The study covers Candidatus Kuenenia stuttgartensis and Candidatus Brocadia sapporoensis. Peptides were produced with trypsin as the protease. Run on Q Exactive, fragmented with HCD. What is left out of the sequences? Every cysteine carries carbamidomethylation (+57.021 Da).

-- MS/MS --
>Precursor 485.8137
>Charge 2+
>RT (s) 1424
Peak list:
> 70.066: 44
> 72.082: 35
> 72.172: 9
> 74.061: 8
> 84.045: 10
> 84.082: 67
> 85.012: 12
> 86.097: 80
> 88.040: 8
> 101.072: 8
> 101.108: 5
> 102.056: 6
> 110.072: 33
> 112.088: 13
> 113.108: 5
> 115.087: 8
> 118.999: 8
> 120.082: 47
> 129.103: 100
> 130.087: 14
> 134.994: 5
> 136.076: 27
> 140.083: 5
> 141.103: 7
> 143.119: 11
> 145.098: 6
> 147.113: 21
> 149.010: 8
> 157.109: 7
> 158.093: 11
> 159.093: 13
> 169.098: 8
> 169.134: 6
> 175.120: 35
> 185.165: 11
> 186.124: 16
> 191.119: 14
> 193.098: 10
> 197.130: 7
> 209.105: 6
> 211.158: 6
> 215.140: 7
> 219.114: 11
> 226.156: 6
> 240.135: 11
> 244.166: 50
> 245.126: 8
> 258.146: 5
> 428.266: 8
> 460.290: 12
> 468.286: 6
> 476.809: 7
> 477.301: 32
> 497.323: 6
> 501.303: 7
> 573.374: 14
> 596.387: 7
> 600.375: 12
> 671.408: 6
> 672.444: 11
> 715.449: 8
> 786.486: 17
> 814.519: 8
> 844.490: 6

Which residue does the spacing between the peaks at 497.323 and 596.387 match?
Taking the difference yields 99.064, in agreement with valine (V), residue mass 99.068.

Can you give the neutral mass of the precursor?
Using (m/z − 1.00728) × 2, the mass is 969.613 Da.

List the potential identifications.
RVIQVLSR
Estimated confidence: 99%

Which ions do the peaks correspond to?
175.120 -> y1 | 715.449 -> y6 | 814.519 -> y7 | 497.323 -> b4 | 596.387 -> b5 | 157.109 -> y1-H2O | 158.093 -> y1-NH3 | 245.126 -> y2-NH3 | 476.809 -> prec-H2O++ | 477.301 -> prec-NH3++ | 72.082 -> V immonium | 84.045 -> Q-NH3 immonium | 86.097 -> L/I immonium | 101.072 -> Q immonium | 112.088 -> R-NH3 immonium

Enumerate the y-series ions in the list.
y1, y6 and y7.